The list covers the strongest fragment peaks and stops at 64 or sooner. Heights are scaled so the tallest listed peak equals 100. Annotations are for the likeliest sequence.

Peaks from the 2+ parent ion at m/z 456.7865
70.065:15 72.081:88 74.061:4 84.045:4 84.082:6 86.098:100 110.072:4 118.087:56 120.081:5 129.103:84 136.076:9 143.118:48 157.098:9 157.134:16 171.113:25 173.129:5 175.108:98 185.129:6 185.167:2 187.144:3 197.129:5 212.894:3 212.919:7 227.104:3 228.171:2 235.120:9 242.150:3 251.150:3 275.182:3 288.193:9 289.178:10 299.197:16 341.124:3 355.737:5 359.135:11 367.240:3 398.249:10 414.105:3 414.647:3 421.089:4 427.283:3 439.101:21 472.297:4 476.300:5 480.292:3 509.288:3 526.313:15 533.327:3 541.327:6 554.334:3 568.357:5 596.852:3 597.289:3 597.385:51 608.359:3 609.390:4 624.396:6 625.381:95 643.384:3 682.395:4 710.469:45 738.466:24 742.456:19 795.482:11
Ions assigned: y1 = 118.087 | y2 = 175.108 | y3 = 288.193 | y8 = 742.456 | b2 = 171.113 | b3 = 242.150 | b4 = 398.249 | b6 = 526.313 | b7 = 625.381 | b8 = 738.466 | b9 = 795.482 | y2-H2O = 157.098 | b6-NH3 = 509.288 | b7-NH3 = 608.359 | a2 = 143.118 | a7 = 597.385 | a8 = 710.469 | imm(V) = 72.081 | imm(L/I) = 86.098
ID: AVARAGVLGV
Match probability: 0.99
Modified residues: none; Formula: C40H73N13O11; Calculated mass: 911.5553 Da; Mass error: +3.5 ppm; Matched intensity: 69%; Bond coverage: 7 of 9; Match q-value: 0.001; Order not shown by the fragments: A1-V2, A5-G6

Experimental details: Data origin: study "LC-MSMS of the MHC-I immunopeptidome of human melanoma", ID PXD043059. The sample originates from Homo sapiens. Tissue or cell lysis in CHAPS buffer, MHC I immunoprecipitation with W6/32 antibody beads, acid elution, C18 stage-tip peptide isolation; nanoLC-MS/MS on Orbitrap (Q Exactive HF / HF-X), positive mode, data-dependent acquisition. Experimental condition: extract: MHC class I immunoprecipitated peptides. These are peptides measured without any protease digest.